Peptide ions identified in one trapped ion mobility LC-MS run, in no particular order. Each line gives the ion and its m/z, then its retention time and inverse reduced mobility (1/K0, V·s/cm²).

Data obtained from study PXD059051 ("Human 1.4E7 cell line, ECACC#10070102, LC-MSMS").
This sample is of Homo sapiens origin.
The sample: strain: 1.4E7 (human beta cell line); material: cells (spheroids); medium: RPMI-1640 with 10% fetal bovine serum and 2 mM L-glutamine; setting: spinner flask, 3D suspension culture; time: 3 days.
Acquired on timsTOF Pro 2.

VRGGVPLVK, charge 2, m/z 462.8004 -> 1/K0 0.780, RT 11.8 min
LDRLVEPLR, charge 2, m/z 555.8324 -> 1/K0 0.904, RT 19.1 min
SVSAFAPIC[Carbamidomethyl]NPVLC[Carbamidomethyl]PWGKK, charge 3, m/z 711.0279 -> 1/K0 0.910, RT 35.9 min
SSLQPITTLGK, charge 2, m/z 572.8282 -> 1/K0 0.875, RT 23.0 min
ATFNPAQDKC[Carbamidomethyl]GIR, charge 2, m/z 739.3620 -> 1/K0 0.993, RT 13.3 min
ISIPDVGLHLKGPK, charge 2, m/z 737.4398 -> 1/K0 1.066, RT 29.8 min
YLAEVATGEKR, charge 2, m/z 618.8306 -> 1/K0 0.905, RT 11.5 min
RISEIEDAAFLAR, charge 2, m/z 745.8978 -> 1/K0 1.020, RT 29.1 min
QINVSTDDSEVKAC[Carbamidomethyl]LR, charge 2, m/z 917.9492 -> 1/K0 1.113, RT 19.8 min
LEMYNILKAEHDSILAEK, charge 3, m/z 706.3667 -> 1/K0 0.939, RT 34.6 min
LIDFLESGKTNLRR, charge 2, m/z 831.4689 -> 1/K0 1.117, RT 27.0 min
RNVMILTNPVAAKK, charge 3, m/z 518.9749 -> 1/K0 0.822, RT 18.7 min
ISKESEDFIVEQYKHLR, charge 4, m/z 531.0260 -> 1/K0 0.777, RT 27.6 min
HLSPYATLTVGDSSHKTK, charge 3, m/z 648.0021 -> 1/K0 0.957, RT 15.1 min
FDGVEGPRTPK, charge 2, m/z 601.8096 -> 1/K0 0.897, RT 11.5 min
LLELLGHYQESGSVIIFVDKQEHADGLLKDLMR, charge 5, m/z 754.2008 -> 1/K0 0.970, RT 41.9 min
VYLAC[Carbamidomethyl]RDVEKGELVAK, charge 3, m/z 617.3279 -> 1/K0 0.855, RT 18.2 min
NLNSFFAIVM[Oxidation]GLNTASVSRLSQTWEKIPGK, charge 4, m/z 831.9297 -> 1/K0 1.029, RT 40.7 min
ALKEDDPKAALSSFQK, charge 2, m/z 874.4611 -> 1/K0 1.095, RT 20.4 min
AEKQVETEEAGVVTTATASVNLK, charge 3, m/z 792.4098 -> 1/K0 1.054, RT 27.2 min
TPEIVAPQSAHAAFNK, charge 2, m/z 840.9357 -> 1/K0 1.136, RT 19.6 min
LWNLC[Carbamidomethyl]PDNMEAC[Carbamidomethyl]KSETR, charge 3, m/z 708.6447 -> 1/K0 0.925, RT 27.6 min
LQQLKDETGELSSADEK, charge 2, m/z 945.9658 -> 1/K0 1.121, RT 15.8 min
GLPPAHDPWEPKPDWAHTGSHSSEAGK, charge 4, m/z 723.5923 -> 1/K0 0.996, RT 19.4 min
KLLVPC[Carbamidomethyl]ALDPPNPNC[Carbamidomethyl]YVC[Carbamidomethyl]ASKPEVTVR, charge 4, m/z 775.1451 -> 1/K0 0.998, RT 32.1 min
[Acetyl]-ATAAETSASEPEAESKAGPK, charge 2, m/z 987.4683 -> 1/K0 1.162, RT 12.3 min
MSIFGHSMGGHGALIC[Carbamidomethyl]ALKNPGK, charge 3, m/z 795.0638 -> 1/K0 1.038, RT 30.0 min
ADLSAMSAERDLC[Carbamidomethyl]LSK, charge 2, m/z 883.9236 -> 1/K0 1.150, RT 26.9 min
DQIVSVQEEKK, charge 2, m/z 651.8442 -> 1/K0 0.945, RT 10.2 min
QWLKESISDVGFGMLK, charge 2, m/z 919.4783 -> 1/K0 1.145, RT 36.8 min
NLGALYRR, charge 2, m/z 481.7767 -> 1/K0 0.829, RT 13.9 min
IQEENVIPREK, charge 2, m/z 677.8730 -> 1/K0 0.981, RT 13.5 min
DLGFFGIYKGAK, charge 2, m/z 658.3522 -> 1/K0 0.968, RT 34.5 min
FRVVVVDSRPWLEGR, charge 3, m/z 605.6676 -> 1/K0 0.836, RT 31.4 min
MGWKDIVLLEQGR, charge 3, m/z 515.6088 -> 1/K0 0.764, RT 36.4 min
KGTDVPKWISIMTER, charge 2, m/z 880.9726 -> 1/K0 1.058, RT 33.9 min
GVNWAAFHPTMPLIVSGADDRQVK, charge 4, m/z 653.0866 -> 1/K0 0.947, RT 36.4 min